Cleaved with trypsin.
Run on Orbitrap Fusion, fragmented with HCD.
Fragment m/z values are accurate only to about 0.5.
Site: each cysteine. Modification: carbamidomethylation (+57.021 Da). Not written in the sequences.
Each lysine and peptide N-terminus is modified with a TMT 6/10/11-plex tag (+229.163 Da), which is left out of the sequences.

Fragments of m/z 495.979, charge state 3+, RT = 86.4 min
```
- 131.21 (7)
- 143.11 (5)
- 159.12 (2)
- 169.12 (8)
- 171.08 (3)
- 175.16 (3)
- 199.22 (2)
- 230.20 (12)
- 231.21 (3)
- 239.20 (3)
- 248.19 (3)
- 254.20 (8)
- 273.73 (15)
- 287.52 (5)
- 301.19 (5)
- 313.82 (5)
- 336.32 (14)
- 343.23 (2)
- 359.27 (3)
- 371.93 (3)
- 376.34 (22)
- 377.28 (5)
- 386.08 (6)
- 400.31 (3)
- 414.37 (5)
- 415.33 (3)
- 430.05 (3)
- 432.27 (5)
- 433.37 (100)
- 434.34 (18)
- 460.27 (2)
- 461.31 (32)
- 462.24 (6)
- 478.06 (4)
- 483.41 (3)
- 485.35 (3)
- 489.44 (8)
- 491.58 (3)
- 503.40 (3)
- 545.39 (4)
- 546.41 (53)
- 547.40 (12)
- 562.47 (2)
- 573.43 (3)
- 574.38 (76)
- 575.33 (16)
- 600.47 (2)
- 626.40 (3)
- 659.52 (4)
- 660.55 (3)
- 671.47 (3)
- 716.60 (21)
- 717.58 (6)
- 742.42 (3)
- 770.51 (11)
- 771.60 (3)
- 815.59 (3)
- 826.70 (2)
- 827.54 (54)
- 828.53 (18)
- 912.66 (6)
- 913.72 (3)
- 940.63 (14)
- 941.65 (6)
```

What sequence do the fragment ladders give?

The precursor at m/z 495.979, charge 3+, has a neutral mass of 1484.915 Da.

Stepping through the y ions from the C-terminus, beginning from water plus a proton (19.018):
y1 376.34: +357.32 = K(+229.16)
y2 433.37: +57.03 = G
y3 546.41: +113.04 = L/I
y4 659.52: +113.11 = L/I
y5 716.60: +57.08 = G
y6 815.59: +98.99 = V
y7 912.66: +97.07 = P
Final y -> MH+: 573.26 = residues left unassigned

b ladder as read from the N-terminus, with a proton (1.007) as the base:
b1 301.19: +300.18 = A with the terminal +229.16
b2 461.31: +160.12 = C(+57.02)
b3 574.38: +113.07 = L/I
b4 671.47: +97.09 = P
b5 770.51: +99.04 = V
b6 827.54: +57.03 = G
b7 940.63: +113.09 = L/I
Last b ion to MH+ minus water: 527.28 = residues left unassigned

The matching peptide is ACIPVGLLGK; 1484.915 Da is its calculated mass. Caveat: nothing in these steps tells L from I.

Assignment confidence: almost certain
Matched peaks:
mz,ion
376.34,y1
433.37,y2
546.41,y3
273.73,y3(2+)
659.52,y4
716.60,y5
815.59,y6
912.66,y7
301.19,b1
461.31,b2
574.38,b3
671.47,b4
336.32,b4(2+)
770.51,b5
827.54,b6
414.37,b6(2+)
940.63,b7
377.28,y1 M+1
434.34,y2 M+1
462.24,b2 M+1
547.40,y3 M+1
575.33,b3 M+1
717.58,y5 M+1
771.60,b5 M+1
828.53,b6 M+1
913.72,y7 M+1
941.65,b7 M+1